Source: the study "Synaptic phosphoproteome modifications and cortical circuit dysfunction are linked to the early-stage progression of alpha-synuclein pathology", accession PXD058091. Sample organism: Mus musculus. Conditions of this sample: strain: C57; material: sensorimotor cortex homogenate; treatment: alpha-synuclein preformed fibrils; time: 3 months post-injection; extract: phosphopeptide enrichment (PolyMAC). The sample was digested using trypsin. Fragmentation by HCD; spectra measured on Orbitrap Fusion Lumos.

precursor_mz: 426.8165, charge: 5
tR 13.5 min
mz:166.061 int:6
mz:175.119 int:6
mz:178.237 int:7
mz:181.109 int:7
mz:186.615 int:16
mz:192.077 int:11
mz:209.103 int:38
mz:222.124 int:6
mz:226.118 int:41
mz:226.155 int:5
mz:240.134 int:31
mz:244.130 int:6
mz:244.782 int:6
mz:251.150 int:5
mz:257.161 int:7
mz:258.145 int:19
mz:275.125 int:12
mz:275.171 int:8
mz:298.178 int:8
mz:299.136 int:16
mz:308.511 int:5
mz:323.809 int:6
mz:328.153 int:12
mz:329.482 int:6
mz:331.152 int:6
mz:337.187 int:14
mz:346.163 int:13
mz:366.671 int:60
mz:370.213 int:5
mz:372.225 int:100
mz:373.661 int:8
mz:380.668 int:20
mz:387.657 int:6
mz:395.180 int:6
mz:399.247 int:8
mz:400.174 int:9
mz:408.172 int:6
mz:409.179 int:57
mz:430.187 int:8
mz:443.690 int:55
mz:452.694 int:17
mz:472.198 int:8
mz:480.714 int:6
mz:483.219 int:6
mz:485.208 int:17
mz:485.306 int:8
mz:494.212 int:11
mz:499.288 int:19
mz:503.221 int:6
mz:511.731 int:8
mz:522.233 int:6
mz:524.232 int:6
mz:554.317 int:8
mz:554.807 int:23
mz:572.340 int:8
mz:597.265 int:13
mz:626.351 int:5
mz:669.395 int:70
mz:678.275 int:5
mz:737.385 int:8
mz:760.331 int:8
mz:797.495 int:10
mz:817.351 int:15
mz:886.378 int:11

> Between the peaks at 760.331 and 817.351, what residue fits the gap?
Observed 57.020, residue mass 57.021, matched to glycine (G).

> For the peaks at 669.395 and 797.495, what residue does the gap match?
Subtraction gives 128.100, which matches the residue mass of lysine (K) (128.095).

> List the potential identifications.
AHHHGGYGSTQAEKPSLPQK
Confidence in the match: confident

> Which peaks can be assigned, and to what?
181.109 (a2), 186.615 (y3 2+), 209.103 (b2), 226.118 (int(PQ)), 226.155 (int(KP)), 257.161 (y2-H2O), 258.145 (y2-NH3), 275.125 (int(HH)), 275.171 (y2), 298.178 (int(PSL)), 299.136 (b6 2+), 328.153 (b3-H2O), 346.163 (b3), 372.225 (y3), 380.668 (b7 2+), 399.247 (y7 2+), 400.174 (b8-H2O 2+), 409.179 (b8 2+), 443.690 (b9-H2O 2+), 452.694 (b9 2+), 483.219 (b4), 485.306 (y4), 494.212 (b10-H2O 2+), 499.288 (y9 2+), 503.221 (b10 2+), 522.233 (b5-H2O), 554.317 (y10-H2O 2+), 554.807 (y10-NH3 2+), 572.340 (y5), 597.265 (b6), 669.395 (y6), 760.331 (b7), 797.495 (y7), 817.351 (b8), 886.378 (b9-H2O)

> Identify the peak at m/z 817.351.
The m/z 817.351 peak is b8, meaning the first 8 residues (AHHHGGYG), charge 1+.

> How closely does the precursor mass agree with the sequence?
Calculation gives m/z 426.8153, hence an error of +2.8 ppm.

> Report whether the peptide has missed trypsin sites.
None.